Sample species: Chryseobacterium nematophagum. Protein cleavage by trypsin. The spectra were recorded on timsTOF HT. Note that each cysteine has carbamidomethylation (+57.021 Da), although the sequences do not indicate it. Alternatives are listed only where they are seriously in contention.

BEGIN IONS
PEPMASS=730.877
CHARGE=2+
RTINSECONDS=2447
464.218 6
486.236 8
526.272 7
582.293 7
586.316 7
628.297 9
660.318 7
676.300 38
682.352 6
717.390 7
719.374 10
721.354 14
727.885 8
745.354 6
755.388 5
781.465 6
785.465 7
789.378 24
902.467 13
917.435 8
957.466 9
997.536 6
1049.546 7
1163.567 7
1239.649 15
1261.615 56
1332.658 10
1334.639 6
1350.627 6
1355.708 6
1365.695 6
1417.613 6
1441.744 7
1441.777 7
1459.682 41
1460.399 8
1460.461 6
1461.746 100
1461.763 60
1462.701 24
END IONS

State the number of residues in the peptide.
13 residues.

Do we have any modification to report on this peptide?
No, none.

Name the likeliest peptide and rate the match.
KAPDFILPDMEGK
Confidence: very strong
Competing matches: nothing close

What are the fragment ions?
464.218 y(4)
676.300 y(6)
785.465 b(7)
789.378 y(7)
902.467 y(8)
997.536 b(9)
1049.546 y(9)
1261.615 y(11)
1332.658 y(12)

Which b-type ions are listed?
b7 and b9.

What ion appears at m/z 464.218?
At m/z 464.218: y(4), corresponding to the last 4 residues (MEGK), charge 1+.